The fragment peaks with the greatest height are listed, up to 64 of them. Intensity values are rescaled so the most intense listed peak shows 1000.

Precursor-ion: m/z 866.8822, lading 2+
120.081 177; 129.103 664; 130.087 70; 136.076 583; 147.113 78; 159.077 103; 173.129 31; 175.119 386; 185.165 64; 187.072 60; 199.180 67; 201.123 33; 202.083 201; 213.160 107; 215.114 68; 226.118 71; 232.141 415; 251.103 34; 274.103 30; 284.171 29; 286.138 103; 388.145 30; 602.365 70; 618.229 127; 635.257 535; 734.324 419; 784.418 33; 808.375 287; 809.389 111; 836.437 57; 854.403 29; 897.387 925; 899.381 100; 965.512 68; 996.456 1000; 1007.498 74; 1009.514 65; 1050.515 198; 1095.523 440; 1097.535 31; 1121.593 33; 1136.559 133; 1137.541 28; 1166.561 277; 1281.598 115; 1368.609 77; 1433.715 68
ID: YSNSDAVVYVGC[+57.0215]GE[+57.0215]R (65%)
Observed mass: 1731.750 Da
Marked peaks: 136.076 [Imm-Y], 159.077 [int(DA-28)], 175.119 [y(1)], 187.072 [int(DA)], 202.083 [int(SN)], 251.103 [b(2)], 274.103 [int(SDA)], 286.138 [int(DAV)], 388.145 [int(NSDA)], 618.229 [y(5)-17], 635.257 [y(5)], 734.324 [y(6)], 897.387 [y(7)], 996.456 [y(8)], 1095.523 [y(9)], 1166.561 [y(10)], 1281.598 [y(11)], 1368.609 [y(12)]

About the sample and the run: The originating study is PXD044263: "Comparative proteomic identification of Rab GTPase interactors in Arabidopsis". Sample: Arabidopsis thaliana. The peptides result from digestion with trypsin. What were the spectra measured on? Q Exactive.